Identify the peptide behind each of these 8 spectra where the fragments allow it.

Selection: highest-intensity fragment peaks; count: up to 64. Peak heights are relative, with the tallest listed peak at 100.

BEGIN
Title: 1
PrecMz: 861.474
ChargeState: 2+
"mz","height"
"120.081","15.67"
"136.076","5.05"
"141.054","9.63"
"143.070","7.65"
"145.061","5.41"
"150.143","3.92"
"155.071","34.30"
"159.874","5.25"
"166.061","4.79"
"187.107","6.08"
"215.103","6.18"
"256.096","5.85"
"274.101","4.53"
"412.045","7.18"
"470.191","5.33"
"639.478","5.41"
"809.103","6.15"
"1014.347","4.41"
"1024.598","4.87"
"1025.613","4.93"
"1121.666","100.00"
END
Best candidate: DVGSELPPEGVLGALLR [60%]
Peak assignments: 1121.666: y11 | 215.103: b2 | 187.107: a2 | 145.061: int. GS | 470.191: b5-H2O | 1024.598: y10 | 274.101: int. GSE

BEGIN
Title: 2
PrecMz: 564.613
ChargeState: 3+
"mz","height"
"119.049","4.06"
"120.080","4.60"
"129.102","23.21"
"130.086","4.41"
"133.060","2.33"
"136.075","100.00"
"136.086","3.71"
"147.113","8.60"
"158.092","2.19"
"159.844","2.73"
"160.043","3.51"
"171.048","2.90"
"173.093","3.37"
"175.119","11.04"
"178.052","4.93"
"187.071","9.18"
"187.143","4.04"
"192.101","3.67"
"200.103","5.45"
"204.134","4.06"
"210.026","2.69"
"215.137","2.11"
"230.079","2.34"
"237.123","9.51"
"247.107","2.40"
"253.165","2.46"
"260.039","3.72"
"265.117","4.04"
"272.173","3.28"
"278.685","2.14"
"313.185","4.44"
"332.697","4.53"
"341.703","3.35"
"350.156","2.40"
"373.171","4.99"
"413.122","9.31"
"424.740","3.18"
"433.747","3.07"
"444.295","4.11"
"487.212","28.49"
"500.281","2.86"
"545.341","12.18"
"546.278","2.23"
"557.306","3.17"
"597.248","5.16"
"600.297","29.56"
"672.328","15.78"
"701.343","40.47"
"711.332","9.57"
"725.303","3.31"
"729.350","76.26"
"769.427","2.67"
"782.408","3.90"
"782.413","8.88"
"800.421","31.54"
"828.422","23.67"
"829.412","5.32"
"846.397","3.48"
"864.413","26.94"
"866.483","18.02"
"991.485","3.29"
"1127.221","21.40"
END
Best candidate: LRTEGDGVYTLNN[Ammonia-loss]EK [55%]; alternatively LRTEGDGVYTLN[Ammonia-loss]NEK [20%]
These differ only in where the modification sits.
Peak assignments for the first candidate: 136.075: immonium Y | 729.350: b7 | 701.343: y6 | 800.421: a8 | 600.297: y5 | 487.212: y4 | 864.413: y7 | 828.422: b8 | 129.102: y1-H2O | 672.328: b6 | 711.332: b7-H2O | 237.123: int. YT-CO | 187.071: int. EG | 147.113: y1 | 373.171: y3 | 130.086: y1-NH3 | 187.143: int. TL-CO | 265.117: int. YT | 846.397: y7-H2O | 991.485: b9 | 557.306: b5 | 500.281: b4 | 253.165: b2-NH3 | 247.107: int. YT-H2O | 215.137: int. TL

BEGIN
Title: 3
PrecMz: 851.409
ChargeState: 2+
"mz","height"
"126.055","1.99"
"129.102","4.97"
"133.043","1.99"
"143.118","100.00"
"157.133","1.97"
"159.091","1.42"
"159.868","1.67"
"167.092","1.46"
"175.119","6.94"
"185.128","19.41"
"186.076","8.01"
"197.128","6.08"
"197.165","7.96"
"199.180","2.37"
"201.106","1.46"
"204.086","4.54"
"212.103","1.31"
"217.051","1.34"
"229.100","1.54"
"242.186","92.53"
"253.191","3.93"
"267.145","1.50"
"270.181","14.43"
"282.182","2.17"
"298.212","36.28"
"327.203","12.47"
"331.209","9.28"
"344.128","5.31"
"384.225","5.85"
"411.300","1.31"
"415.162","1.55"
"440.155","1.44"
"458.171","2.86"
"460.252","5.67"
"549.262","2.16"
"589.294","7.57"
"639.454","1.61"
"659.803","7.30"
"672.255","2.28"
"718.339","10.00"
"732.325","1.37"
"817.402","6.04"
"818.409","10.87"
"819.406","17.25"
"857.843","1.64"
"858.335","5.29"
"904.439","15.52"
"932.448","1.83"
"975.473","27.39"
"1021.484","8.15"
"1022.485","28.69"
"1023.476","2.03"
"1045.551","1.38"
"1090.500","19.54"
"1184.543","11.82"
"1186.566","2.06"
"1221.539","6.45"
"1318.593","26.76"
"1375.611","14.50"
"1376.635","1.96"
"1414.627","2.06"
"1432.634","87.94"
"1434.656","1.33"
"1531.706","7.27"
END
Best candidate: [Carbamidomethyl]-LVGGPMDASVEEEGVR [85%]
Species: Homo sapiens
Peak assignments: 143.118: a1 | 242.186: a2 | 1432.634: y14 | 975.473: y9 | 1318.593: y12 | 1090.500: y10 | 904.439: y8 | 1375.611: y13 | 270.181: b2 | 327.203: b3 | 718.339: y6 | 331.209: y3 | 589.294: y5 | 659.803: y12 2+ | 1531.706: y15 | 175.119: y1 | 1221.539: y11 | 817.402: y7 | 384.225: b4 | 460.252: y4 | 344.128: int. PMD | 1414.627: y14-H2O | 415.162: int. PMDA | 229.100: int. PM | 201.106: int. PM-CO | 212.103: int. GGP

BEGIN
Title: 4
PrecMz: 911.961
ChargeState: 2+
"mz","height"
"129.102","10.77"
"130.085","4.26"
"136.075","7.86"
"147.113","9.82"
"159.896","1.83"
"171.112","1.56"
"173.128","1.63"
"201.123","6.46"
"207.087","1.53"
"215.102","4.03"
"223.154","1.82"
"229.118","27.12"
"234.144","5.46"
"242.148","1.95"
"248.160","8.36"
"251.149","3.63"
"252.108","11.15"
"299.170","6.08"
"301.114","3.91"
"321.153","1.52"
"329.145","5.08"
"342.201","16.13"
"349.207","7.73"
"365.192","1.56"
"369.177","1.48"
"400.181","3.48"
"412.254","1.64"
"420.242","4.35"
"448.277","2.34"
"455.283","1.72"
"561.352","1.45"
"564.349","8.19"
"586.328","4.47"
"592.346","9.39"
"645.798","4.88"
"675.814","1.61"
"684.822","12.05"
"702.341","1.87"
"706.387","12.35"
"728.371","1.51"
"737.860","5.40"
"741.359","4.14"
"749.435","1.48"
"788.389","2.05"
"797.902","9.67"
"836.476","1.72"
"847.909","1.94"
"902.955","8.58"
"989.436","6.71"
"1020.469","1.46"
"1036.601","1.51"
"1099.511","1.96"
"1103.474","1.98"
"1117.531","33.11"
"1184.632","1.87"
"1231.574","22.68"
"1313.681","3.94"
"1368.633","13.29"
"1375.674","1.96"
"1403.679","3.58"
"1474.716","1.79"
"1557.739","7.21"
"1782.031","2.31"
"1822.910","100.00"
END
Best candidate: no peptide assigned

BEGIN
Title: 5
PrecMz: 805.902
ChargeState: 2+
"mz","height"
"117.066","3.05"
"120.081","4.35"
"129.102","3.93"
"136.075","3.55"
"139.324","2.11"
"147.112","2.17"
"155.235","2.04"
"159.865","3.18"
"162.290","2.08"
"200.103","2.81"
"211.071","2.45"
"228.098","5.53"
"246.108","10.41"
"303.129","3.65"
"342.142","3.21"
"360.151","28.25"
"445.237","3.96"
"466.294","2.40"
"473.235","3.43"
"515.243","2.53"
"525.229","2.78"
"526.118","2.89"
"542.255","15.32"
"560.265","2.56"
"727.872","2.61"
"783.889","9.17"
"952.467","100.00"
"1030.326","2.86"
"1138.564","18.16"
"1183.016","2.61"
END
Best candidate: [Carbamidomethyl]-STGGISVPGPMGPSGPR [40%]
Peak assignments: 952.467: y10 | 360.151: b4 | 1138.564: y12 | 542.255: b6-H2O | 246.108: b2 | 228.098: b2-H2O | 445.237: a5 | 303.129: b3 | 473.235: b5 | 342.142: b4-H2O | 117.066: a1 | 560.265: b6

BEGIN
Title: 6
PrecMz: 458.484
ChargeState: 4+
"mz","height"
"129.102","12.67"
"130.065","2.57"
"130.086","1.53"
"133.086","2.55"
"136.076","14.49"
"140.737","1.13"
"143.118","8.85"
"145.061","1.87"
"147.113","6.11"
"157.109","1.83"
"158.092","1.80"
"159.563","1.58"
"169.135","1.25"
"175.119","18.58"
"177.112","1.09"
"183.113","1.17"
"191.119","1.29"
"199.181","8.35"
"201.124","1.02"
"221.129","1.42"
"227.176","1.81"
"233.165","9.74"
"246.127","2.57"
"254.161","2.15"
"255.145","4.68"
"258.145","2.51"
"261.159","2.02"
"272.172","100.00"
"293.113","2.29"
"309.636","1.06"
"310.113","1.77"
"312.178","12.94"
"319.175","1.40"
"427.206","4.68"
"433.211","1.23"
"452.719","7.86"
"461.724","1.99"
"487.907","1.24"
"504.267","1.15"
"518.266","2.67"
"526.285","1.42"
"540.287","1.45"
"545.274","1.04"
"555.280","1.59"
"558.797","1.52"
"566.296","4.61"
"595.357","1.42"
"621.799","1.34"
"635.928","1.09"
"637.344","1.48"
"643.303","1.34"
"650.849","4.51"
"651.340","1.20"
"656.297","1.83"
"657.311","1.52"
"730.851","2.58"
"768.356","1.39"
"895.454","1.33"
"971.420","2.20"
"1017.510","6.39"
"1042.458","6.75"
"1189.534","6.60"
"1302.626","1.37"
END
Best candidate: SGIIFAGHDKW[Dioxidation]SLDPR [35%]
Peak assignments: 272.172: y2 | 175.119: y1 | 233.165: int. IF-CO | 199.181: int. II-CO | 255.145: y2-NH3 | 730.851: y12 2+ | 258.145: b3 | 254.161: y2-H2O | 261.159: int. IF | 145.061: b2 | 157.109: y1-H2O | 227.176: int. II | 158.092: y1-NH3 | 310.113: int. GHD | 657.311: y11 2+ | 621.799: y10 2+ | 183.113: int. SL-H2O | 201.124: int. SL

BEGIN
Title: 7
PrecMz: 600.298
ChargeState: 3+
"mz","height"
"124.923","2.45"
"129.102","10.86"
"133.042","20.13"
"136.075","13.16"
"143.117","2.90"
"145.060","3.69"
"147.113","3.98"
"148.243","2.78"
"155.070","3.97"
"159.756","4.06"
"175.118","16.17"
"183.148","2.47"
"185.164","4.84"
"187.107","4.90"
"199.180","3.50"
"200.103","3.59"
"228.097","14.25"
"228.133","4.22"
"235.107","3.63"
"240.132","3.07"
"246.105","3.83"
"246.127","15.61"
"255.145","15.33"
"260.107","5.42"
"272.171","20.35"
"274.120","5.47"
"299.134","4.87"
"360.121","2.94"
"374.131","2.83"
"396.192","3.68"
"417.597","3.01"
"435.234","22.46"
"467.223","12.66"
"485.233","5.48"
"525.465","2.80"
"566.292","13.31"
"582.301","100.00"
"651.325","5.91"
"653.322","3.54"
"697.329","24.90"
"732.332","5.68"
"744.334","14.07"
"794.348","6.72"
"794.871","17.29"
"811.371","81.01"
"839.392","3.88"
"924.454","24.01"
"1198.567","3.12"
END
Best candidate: SGTASVVC[Carbamidomethyl]LLNN[Deamidated]FYPR [99%]
Peak assignments: 582.301: y4 | 811.371: y6 | 697.329: y5 | 924.454: y7 | 435.234: y3 | 272.171: y2 | 133.042: immonium C(cam) | 175.118: y1 | 246.127: int. C[Carbamidomethyl]L-CO | 255.145: y2-NH3 | 228.097: b3-H2O | 744.334: b8-H2O | 136.075: immonium Y | 794.348: y6-NH3 | 485.233: b6-H2O | 274.120: int. C[Carbamidomethyl]L | 260.107: int. VC[Carbamidomethyl] | 187.107: int. SV | 299.134: b4-H2O | 228.133: int. LN | 246.105: b3 | 145.060: b2

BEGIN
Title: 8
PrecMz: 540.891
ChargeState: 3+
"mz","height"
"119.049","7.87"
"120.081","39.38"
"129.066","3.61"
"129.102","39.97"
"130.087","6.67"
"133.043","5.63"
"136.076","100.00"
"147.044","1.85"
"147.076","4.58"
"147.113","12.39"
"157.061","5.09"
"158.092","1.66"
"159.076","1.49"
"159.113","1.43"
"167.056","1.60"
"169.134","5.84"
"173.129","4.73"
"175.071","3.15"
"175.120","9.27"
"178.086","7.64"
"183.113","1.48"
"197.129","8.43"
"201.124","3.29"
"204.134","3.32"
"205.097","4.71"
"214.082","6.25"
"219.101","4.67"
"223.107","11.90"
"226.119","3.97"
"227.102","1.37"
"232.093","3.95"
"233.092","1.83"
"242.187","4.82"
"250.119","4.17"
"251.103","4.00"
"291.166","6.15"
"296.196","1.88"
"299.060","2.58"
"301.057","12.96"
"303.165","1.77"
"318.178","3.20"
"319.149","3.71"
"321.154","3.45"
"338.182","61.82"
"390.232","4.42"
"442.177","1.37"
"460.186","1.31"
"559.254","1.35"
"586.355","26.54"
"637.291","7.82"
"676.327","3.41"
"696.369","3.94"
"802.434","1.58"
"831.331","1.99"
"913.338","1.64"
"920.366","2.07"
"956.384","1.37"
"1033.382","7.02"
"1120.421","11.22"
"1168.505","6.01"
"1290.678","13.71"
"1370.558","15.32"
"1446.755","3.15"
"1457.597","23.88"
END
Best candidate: YSSDYFQAPSDYR plus a sodium ion in place of a proton (+21.982 Da), site not determined [90%]
Species: Homo sapiens
Peak assignments: 136.076: immonium Y | 338.182: y2 | 120.081: immonium F | 1457.597: y12 | 1370.558: y11 | 223.107: a2 | 175.120: y1 | 637.291: y5 | 157.061: int. SS-H2O | 147.076: int. SS-CO | 251.103: b2 | 319.149: y5 2+ | 321.154: y2-NH3 | 175.071: int. SS | 233.092: b2-H2O | 158.092: y1-NH3 | 913.338: b7

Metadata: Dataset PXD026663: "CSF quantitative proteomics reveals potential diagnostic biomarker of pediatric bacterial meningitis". Origin (species): Homo sapiens. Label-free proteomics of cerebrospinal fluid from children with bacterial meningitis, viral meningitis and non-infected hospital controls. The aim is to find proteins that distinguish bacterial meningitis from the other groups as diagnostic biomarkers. Digestion protease: trypsin. The mass spectrometer was Q Exactive. Fragment m/z values are singly charged equivalents where a charge could be assigned, and as recorded otherwise.